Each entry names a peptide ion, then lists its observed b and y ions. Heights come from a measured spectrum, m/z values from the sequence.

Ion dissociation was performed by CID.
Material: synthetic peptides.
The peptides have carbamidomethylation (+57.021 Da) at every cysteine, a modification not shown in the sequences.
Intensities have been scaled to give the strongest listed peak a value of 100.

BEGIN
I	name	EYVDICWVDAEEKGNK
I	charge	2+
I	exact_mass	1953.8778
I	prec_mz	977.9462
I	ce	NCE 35
293.11|3 (b2), 318.18|11 (y3), 392.18|3 (b3), 445.71|3 (y8++), 446.27|20 (y4), 507.21|16 (b4),
575.31|33 (y5), 588.29|5 (y10++), 620.29|16 (b5), 668.30|16 (y11++), 704.36|15 (y6), 724.85|65 (y12++),
775.39|100 (y7), 780.32|11 (b6), 782.36|48 (y13++), 819.36|1 (b13++), 831.89|47 (y14++), 847.87|2 (b14++),
890.42|86 (y8), 904.89|6 (b15++), 913.42|22 (y15++), 966.40|11 (b7), 989.49|38 (y9), 1065.47|16 (b8),
1175.57|72 (y10), 1180.50|22 (b9), 1251.54|3 (b10), 1335.60|88 (y11), 1380.58|6 (b11), 1448.68|21 (y12),
1509.62|6 (b12), 1563.71|13 (y13), 1637.72|2 (b13), 1662.78|3 (y14), 1694.74|2 (b14), 1808.78|3 (b15)
END

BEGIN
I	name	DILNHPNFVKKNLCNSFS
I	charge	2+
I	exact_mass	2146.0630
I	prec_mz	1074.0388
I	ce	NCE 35
456.25|2 (b4), 549.27|5 (y9++), 593.30|26 (b5), 614.22|5 (y5), 672.34|1 (y11++), 690.36|2 (b6),
710.89|3 (b12++), 727.31|3 (y6), 767.43|4 (b13++), 777.89|8 (y13++), 804.40|5 (b7), 841.35|8 (y7),
846.42|16 (y14++), 847.45|18 (b14++), 903.44|13 (y15++), 904.47|25 (b15++), 947.98|14 (b16++), 951.47|22 (b8),
959.98|16 (y16++), 969.45|30 (y8), 1016.53|100 (y17++), 1021.52|96 (b17++), 1050.54|28 (b9), 1097.54|17 (y9),
1178.63|16 (b10), 1196.61|6 (y10), 1306.73|18 (b11), 1343.68|6 (y11), 1420.77|3 (b12), 1457.72|4 (y12),
1533.85|10 (b13), 1554.77|51 (y13), 1691.83|3 (y14), 1693.88|2 (b14)
END

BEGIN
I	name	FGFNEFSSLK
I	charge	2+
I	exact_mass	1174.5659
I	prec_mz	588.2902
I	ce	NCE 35
205.10|14 (b2), 260.20|7 (y2), 347.23|22 (y3), 352.17|12 (b3), 434.26|45 (y4), 466.21|14 (b4),
486.25|55 (y8++), 581.33|45 (y5), 595.25|13 (b5), 710.37|52 (y6), 742.32|7 (b6), 824.41|100 (y7),
829.35|4 (b7), 916.38|2 (b8), 971.48|56 (y8), 1028.50|44 (y9), 1029.47|29 (b9)
END

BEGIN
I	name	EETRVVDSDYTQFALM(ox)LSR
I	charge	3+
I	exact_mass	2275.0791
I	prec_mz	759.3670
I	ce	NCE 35
259.09|1 (b2), 261.64|3 (y4++), 262.15|22 (y2), 318.18|3 (y5++), 353.70|2 (y6++), 357.69|4 (b6++),
360.14|2 (b3), 375.24|24 (y3), 427.23|9 (y7++), 458.72|6 (b8++), 491.26|9 (y8++), 516.24|4 (b4),
522.27|43 (y4), 541.79|13 (y9++), 597.77|10 (b10++), 615.31|8 (b5), 623.32|9 (y10++), 635.35|55 (y5),
648.29|30 (b11++), 680.83|14 (y11++), 706.39|77 (y6), 712.32|41 (b12++), 714.38|26 (b6), 724.35|16 (y12++),
781.86|5 (y13++), 785.85|48 (b13++), 821.37|28 (b14++), 829.41|12 (b7), 831.40|9 (y14++), 853.46|73 (y7),
877.92|41 (b15++), 880.93|7 (y15++), 916.44|11 (b8), 951.43|60 (b16++), 958.98|23 (y16++), 981.52|25 (y8),
1007.97|63 (b17++), 1009.50|10 (y17++), 1031.46|11 (b9), 1051.49|100 (b18++), 1074.03|8 (y18++), 1082.57|8 (y9),
1194.53|11 (b10), 1245.63|2 (y10), 1295.57|8 (b11), 1360.66|1 (y11), 1423.63|4 (b12)
END

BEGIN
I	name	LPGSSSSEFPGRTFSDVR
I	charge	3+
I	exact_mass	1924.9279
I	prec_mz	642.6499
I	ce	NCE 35
274.19|36 (y2), 517.77|2 (y9++), 591.31|8 (y10++), 616.29|2 (b7), 699.34|3 (y12++), 742.86|6 (y13++),
745.34|3 (b8), 786.38|8 (y14++), 826.88|100 (b16++), 829.89|5 (y15++), 858.40|32 (y16++), 892.40|2 (b9),
906.93|10 (y17++)
END

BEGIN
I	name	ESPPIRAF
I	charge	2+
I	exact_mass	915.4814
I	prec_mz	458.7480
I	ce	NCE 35
166.09|8 (y1), 217.08|1 (b2), 237.12|4 (y2), 350.71|100 (y6++), 376.21|3 (b7++), 393.22|20 (y3),
394.23|4 (y7++), 506.31|12 (y4), 603.36|10 (y5), 700.41|3 (y6), 751.41|2 (b7)
END

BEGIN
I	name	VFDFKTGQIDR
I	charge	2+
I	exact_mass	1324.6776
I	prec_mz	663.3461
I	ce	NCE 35
247.14|7 (b2), 290.15|3 (y2), 362.17|33 (b3), 369.69|1 (b6++), 403.23|5 (y3), 409.23|8 (y7++),
482.76|47 (y8++), 509.24|9 (b4), 531.29|11 (y4), 540.28|39 (y9++), 588.31|44 (y5), 613.81|32 (y10++),
637.33|7 (b5), 689.36|100 (y6), 738.38|11 (b6), 795.40|2 (b7), 817.45|36 (y7), 923.46|3 (b8),
964.52|18 (y8), 1036.55|2 (b9), 1079.55|17 (y9), 1151.57|11 (b10)
END